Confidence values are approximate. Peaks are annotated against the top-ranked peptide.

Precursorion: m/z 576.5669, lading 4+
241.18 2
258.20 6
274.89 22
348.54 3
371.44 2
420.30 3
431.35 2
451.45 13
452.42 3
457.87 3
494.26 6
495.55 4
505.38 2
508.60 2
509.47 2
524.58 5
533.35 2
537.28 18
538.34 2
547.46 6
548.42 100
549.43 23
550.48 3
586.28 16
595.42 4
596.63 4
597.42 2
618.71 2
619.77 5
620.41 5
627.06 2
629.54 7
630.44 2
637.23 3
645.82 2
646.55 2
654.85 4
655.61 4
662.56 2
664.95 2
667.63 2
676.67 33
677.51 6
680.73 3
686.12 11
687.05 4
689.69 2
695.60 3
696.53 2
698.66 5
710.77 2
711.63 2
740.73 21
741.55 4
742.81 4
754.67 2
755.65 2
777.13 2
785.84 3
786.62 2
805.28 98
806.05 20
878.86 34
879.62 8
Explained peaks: {"451.45": "y1", "548.42": "y2", "274.89": "y2^2", "676.67": "b9^2", "740.73": "b10^2", "805.28": "b11^2", "878.86": "b12^2", "537.28": "b7-H2O^2", "452.42": "y1 iso1", "549.43": "y2 iso1"}
Top hit: [iTRAQ8plex]-SLEEGRDFIQEFPK[iTRAQ8plex]
Estimated probability: 99%
Precursor mass error: -1.5 ppm
Share of listed intensity explained: 64%
Bond coverage: 5 of 13
Protein: Cytosolic Fe-S cluster assembly factor NUBP2 (Nubp2, Q68FS1)
Protein positions: 235-248
Neutral mass: 2302.238 Da
Order not shown by the fragments: S1-I9

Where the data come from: This one is from Rattus rattus. Digestion: trypsin. These are CID spectra acquired on LTQ Orbitrap Velos. Expect fragment mass errors of up to 0.5 m/z.